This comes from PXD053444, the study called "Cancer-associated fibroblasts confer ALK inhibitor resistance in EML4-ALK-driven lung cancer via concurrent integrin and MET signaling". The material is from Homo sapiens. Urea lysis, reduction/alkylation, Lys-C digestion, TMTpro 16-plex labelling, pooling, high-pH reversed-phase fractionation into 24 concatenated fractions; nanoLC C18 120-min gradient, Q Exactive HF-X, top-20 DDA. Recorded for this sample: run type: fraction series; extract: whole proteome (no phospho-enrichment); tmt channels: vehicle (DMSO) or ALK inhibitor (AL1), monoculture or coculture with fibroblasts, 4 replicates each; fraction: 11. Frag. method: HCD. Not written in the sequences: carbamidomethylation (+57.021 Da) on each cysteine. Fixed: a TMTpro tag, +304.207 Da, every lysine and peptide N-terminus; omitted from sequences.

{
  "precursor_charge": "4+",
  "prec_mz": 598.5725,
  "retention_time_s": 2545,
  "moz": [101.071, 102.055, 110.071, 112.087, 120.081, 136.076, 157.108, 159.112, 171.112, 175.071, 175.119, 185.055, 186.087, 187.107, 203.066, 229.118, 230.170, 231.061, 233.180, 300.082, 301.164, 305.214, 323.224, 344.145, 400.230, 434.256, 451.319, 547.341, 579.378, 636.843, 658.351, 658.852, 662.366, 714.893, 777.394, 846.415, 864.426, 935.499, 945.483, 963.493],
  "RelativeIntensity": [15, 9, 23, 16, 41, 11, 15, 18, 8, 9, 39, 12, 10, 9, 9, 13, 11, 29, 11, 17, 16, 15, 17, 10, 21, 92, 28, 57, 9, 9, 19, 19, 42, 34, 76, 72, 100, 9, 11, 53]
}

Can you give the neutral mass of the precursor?
2390.261 Da, found by subtracting 1.00728 from the m/z and multiplying the difference by 4.

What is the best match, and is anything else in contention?
EIDDSVLGQTGPYRRPQR 0.99

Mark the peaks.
{"101.071": "imm(Q)", "102.055": "imm(E)", "112.087": "imm(R-NH3)", "136.076": "imm(Y)", "157.108": "y1-H2O", "159.112": "SV-CO internal", "171.112": "LG internal", "175.071": "DS-CO internal", "175.119": "y1", "185.055": "DS-H2O internal", "186.087": "GQ internal", "187.107": "SV internal", "203.066": "DS internal", "229.118": "ID internal", "231.061": "DD internal", "305.214": "cleaved tag", "344.145": "IDD internal", "400.230": "y3", "434.256": "b1", "547.341": "b2", "658.351": "y11 2+", "658.852": "y11 2+ isotope", "662.366": "b3", "714.893": "y12 2+", "777.394": "b4", "846.415": "b5-H2O", "864.426": "b5", "935.499": "a6", "945.483": "b6-H2O", "963.493": "b6"}

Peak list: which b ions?
b1, b2, b3, b4, b5 and b6.

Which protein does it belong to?
Mitochondrial import inner membrane translocase subunit TIM44 (TIMM44, O43615), residues 189 to 206.